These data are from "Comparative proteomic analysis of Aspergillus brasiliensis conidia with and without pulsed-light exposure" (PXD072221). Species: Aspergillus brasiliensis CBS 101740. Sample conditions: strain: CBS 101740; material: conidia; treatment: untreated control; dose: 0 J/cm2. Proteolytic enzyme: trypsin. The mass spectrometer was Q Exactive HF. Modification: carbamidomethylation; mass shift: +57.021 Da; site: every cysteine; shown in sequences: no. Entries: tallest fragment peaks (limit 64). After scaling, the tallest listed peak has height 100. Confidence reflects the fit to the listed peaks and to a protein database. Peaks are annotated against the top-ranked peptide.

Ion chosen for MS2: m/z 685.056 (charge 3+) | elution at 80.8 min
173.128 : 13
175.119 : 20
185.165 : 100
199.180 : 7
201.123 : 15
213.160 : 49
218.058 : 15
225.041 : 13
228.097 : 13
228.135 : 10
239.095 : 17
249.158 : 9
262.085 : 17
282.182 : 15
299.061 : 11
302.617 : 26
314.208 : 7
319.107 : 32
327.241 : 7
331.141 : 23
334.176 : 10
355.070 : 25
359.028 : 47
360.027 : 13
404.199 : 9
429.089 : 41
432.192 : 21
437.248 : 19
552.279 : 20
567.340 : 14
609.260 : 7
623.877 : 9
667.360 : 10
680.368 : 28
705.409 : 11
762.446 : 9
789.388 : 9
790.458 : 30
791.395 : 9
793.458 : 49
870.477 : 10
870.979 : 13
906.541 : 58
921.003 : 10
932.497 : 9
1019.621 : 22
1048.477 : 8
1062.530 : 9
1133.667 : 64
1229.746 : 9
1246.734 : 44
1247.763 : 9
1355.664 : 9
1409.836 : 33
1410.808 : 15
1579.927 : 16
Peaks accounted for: y1 +R at 175.119; y3 +YV at 437.248; y4 +D at 552.279; y5 +K at 680.368; y6 +L at 793.458; y7 +I at 906.541; y8 +I at 1019.621; y9 +N at 1133.667; y9^2+ at 567.340; y10 +I at 1246.734; y10^2+ at 623.877; y11 +Y at 1409.836; y11^2+ at 705.409; y13 +GL at 1579.927; y13^2+ at 790.458; y14^2+ +C at 870.477; y15^2+ +T at 921.003; b2 +LV at 213.160; b3 +T at 314.208; b7-H2O at 789.388; a2 at 185.165; int VT-CO at 173.128; int VT at 201.123; int CG at 218.058; int IN at 228.135; int TC at 262.085; int TCG at 319.107; int CGL at 331.141; int GLY at 334.176; int TCGL at 432.192; y14^2+ 13C at 870.979
Peptide call: LVTCGLYINIILKDYVR, high
Formula: C95H157N23O25S
Monoisotopic mass: 2052.1442 Da
Matched intensity: 69%
Cleavages seen: 13 of 16
Species: Aspergillus brasiliensis
Measured neutral mass: 2052.146 Da
Order not fixed by the main ion series: L1-V2, G5-L6, Y15-V16